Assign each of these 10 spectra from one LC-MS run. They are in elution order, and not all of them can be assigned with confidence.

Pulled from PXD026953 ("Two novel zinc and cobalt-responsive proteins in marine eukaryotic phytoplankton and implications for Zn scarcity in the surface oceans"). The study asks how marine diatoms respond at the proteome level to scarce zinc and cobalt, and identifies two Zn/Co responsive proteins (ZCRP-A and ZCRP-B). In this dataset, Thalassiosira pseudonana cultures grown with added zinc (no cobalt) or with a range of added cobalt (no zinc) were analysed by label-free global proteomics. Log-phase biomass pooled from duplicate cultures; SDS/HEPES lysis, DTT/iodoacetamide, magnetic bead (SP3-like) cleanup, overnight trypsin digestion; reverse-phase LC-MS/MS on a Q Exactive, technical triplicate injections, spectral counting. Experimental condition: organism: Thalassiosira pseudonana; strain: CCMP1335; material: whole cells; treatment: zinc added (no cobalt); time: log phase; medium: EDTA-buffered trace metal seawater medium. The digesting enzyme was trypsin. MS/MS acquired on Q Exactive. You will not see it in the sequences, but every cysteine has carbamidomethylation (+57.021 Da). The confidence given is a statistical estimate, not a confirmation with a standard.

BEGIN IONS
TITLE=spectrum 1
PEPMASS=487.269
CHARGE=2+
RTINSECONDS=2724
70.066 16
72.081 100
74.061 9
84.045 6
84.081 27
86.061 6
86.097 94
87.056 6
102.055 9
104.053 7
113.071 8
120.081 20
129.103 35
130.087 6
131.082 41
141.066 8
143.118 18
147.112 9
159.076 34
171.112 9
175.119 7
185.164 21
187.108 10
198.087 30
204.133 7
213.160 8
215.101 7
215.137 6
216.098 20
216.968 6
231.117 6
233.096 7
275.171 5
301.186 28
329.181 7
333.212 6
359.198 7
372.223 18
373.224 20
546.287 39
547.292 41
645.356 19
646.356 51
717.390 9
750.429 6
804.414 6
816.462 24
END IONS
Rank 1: GTGLVSSPAGK, 0.99
Peaks accounted for: 70.066 = imm. P; 72.081 = imm. V; 74.061 = imm. T; 84.081 = imm. K-NH3; 86.097 = imm. L/I; 129.103 = y1-H2O; 130.087 = y1-NH3; 131.082 = a2; 141.066 = b2-H2O; 143.118 = internal-GL-CO; 147.112 = y1; 159.076 = b2; 171.112 = internal-GL; 185.164 = internal-LV-CO; 187.108 = y2-NH3; 198.087 = b3-H2O; 204.133 = y2; 213.160 = internal-LV; 216.098 = b3; 275.171 = y3; 301.186 = a4; 329.181 = b4; 372.223 = y4; 546.287 = y6; 645.356 = y7

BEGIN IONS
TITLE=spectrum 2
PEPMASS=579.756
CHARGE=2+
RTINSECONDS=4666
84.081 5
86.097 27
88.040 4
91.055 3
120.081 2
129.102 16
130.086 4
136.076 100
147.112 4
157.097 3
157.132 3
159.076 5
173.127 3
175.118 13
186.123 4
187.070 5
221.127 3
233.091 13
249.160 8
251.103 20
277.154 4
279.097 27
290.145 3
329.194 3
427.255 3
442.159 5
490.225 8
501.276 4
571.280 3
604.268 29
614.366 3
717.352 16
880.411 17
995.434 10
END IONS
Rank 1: YDYLNAEDR, 0.99
Protein: P-type sodium-transporting ATPase4 (THAPSDRAFT_34487, B8C1L0)
Position in protein: 834-842
Peaks accounted for: 86.097 = imm. L/I; 88.040 = imm. D; 136.076 = imm. Y; 175.118 = y1; 249.160 = internal-YL-CO; 251.103 = a2; 277.154 = internal-YL; 279.097 = b2; 290.145 = y2; 442.159 = b3; 490.225 = y4; 604.268 = y5; 717.352 = y6; 880.411 = y7; 995.434 = y8

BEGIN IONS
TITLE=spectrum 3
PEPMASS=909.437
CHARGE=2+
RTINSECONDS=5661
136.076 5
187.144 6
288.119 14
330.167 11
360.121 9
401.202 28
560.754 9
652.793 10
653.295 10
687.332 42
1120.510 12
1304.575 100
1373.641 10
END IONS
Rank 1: LTDALPSPYQNEEQGR, 0.90
Protein: Cytochrome c1 (THAPSDRAFT_42867, B8LDW8)
Position in protein: 125-140
Peaks accounted for: 136.076 = imm. Y; 187.144 = a2; 288.119 = internal-TDA; 330.167 = b3; 401.202 = b4; 560.754 = y9++; 652.793 = y11++; 653.295 = y11++ iso1; 1120.510 = y9; 1304.575 = y11

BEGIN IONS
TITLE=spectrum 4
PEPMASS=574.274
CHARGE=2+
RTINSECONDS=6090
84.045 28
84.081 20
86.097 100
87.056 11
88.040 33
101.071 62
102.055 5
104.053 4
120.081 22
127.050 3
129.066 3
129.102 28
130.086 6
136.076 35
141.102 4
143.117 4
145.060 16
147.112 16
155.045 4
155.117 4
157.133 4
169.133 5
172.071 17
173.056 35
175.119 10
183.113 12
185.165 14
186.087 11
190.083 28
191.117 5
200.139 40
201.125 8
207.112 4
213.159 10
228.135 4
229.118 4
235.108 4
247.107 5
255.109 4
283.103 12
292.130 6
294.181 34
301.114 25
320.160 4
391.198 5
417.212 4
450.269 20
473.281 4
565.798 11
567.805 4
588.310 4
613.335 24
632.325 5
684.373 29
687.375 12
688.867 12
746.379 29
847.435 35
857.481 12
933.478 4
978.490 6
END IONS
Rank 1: DGQYAYGVFK, 0.99
Peaks accounted for: 84.045 = imm. Q-NH3; 84.081 = imm. K-NH3; 88.040 = a1; 101.071 = imm. Q; 120.081 = imm. F; 129.102 = y1-H2O; 130.086 = y1-NH3; 136.076 = imm. Y; 145.060 = a2; 147.112 = y1; 155.045 = b2-H2O; 173.056 = b2; 283.103 = b3-H2O; 292.130 = internal-AYG; 294.181 = y2; 301.114 = b3; 320.160 = internal-YGV; 391.198 = internal-AYGV; 450.269 = y4; 613.335 = y5; 684.373 = y6; 847.435 = y7

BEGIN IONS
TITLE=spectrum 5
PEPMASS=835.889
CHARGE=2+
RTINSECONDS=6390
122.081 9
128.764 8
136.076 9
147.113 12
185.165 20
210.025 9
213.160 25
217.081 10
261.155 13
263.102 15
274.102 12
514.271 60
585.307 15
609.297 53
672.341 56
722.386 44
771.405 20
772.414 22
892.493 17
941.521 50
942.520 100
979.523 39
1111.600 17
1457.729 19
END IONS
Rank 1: EASEGSMSGILGYQNK, 0.90
Protein: glyceraldehyde-3-phosphate dehydrogenase (phosphorylating) (THAPSDRAFT_28239, B8C246)
Position in protein: 544-559
Peaks accounted for: 136.076 = imm. Y; 147.113 = y1; 261.155 = y2; 274.102 = internal-SEG; 609.297 = y5; 722.386 = y6; 892.493 = y8; 979.523 = y9

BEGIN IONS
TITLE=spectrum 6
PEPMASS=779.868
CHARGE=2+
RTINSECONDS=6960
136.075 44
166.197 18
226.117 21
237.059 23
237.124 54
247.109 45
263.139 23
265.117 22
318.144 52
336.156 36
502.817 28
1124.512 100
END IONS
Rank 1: YTAVTDDEALEGFK, 0.60 / something else, 0.40
Peaks accounted for: 136.075 = imm. Y; 237.124 = a2; 247.109 = b2-H2O; 265.117 = b2; 318.144 = b3-H2O; 336.156 = b3; 1124.512 = y10

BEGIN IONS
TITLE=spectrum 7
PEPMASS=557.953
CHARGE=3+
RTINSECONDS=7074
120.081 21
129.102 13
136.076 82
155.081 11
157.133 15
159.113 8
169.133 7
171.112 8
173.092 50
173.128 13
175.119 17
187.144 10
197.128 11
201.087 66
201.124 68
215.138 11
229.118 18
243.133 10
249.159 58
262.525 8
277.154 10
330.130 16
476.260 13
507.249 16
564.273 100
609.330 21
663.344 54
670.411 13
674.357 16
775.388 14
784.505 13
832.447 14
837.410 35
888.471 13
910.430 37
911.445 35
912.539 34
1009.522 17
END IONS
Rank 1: GHPLAYVGDVVGTGSSR, 0.90
Protein: Aconitate hydratase B (acnB, B8C3V9)
Position in protein: 226-242
Peaks accounted for: 136.076 = imm. Y; 175.119 = y1; 476.260 = b5; 507.249 = y5; 564.273 = y6; 663.344 = y7; 910.430 = b9; 1009.522 = b10

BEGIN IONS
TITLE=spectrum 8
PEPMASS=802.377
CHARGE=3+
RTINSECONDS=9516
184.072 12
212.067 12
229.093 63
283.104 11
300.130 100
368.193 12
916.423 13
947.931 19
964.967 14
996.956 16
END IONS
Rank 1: NNAIVGNIGHFDNEIDM(+15.99)AGLM(+15.99)K, 0.60 / something else, 0.40
Peaks accounted for: 212.067 = b2-NH3; 229.093 = b2; 283.104 = b3-NH3; 300.130 = b3; 964.967 = y18-CH4SO++; 996.956 = y18++

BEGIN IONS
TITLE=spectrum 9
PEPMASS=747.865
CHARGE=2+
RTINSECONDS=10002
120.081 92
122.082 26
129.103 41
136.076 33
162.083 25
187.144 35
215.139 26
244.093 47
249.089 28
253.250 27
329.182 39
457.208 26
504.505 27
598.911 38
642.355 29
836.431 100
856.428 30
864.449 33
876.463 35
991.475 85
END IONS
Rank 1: GEGLFDSFGPAIER, 0.90
Protein: Uncharacterized protein (THAPSDRAFT_24247, B8C8T4)
Position in protein: 153-166
Peaks accounted for: 120.081 = imm. F; 244.093 = b3; 642.355 = y6; 876.463 = y8; 991.475 = y9

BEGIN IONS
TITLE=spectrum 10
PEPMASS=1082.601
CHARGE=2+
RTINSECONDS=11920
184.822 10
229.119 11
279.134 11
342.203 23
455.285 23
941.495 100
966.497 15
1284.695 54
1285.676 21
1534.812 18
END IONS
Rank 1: DIILAPGSIPFVPPGVTVDEK, 0.90
Peaks accounted for: 229.119 = b2; 342.203 = b3; 455.285 = b4; 941.495 = y9; 1284.695 = y12